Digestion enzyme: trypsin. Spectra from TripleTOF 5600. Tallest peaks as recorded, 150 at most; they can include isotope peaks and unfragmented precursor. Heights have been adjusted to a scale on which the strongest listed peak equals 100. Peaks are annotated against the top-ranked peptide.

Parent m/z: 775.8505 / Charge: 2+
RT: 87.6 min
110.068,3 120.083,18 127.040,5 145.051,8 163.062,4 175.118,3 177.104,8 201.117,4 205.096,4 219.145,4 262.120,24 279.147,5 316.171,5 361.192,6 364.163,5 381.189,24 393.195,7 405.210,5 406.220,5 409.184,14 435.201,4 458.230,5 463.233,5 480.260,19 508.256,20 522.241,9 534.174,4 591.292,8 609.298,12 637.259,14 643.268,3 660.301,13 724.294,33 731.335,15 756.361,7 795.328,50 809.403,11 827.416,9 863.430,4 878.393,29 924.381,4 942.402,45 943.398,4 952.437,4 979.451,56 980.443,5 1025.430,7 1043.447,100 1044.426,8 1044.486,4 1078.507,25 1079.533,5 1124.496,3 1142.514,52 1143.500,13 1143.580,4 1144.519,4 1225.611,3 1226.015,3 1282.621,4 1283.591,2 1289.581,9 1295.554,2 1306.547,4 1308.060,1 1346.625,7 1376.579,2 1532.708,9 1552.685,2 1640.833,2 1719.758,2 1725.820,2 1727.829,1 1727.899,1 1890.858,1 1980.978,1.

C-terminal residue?
Arginine, written R.

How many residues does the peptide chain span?
Its length is 14 residues.

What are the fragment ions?
y9 (1043.447), y9-CH4SO (979.451), y10 (1142.514), y7 (795.328), y8 (942.402), y6 (724.294), a4 (381.189), b3 (262.120), b5 (508.256), a5 (480.260), imm F (120.083), y7-CH4SO (731.335), b4 (409.184), y5 (637.259), b6 (609.298), b8-H2O (809.403), y4 (522.241), y11 (1289.581), b8 (827.416), b6-H2O (591.292), a2 (177.104), y3 (393.195), b7 (756.361), y9-H2O (1025.430), y12 (1346.625), b2 (205.096), y8-H2O (924.381), y8 13C (943.398), y1 (175.118), y10-H2O (1124.496), b13 (1376.579)

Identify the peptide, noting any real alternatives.
GFGFVTFASDEAM[+15.9949]R (confidence 99%)

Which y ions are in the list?
y1, y3, y4, y5, y6, y7, y8, y9, y10, y11 and y12.